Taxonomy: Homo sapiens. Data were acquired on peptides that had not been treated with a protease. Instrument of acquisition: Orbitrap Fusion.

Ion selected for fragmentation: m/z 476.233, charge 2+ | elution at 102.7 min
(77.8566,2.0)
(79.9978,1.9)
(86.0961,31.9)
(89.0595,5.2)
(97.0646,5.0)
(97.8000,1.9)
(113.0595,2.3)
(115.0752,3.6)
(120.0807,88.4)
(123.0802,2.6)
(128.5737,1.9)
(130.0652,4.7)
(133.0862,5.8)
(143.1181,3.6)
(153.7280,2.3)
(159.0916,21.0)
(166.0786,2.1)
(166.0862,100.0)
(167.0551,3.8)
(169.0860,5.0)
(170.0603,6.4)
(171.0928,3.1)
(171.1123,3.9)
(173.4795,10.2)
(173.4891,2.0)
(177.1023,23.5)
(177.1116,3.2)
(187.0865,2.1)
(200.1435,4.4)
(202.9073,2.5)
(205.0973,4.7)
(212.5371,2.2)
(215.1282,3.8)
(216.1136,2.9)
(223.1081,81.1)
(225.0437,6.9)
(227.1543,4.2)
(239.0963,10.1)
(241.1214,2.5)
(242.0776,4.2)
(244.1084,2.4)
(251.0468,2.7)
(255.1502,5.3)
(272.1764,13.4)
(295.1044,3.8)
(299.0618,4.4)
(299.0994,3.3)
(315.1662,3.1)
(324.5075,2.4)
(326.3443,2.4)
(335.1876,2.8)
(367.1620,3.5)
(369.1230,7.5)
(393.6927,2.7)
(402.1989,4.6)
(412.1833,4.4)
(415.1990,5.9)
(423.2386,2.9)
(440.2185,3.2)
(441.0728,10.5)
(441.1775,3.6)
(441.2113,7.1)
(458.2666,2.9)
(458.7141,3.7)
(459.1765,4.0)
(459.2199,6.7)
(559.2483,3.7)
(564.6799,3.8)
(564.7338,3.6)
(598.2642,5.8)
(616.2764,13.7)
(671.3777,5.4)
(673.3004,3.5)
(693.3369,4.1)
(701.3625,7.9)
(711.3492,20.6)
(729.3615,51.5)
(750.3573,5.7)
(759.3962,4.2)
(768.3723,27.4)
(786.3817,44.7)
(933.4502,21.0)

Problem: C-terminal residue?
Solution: Phenylalanine (F).

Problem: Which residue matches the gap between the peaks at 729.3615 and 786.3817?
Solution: Taking the difference yields 57.0202, in agreement with glycine (G), residue mass 57.0215.

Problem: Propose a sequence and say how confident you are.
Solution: WLDGSGLGF
Probability: 0.98

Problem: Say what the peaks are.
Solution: Imm-L/I = 86.0961, Imm-F = 120.0807, internal GL-CO = 143.1181, Imm-W = 159.0916, y1 = 166.0862, internal GL = 171.1123, y2-H2O = 205.0973, y2 = 223.1081, a2 = 272.1764, internal GSGL = 315.1662, b3 = 415.1990, b5 = 559.2483, b6-H2O = 598.2642, b6 = 616.2764, a7 = 701.3625, b7-H2O = 711.3492, b7 = 729.3615, b8-H2O = 768.3723, b8 = 786.3817

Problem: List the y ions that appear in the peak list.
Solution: y1 and y2.

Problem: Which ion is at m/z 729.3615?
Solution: m/z: 729.3615 | Ion: b7 | Description: the first 7 residues (WLDGSGL), charge 1+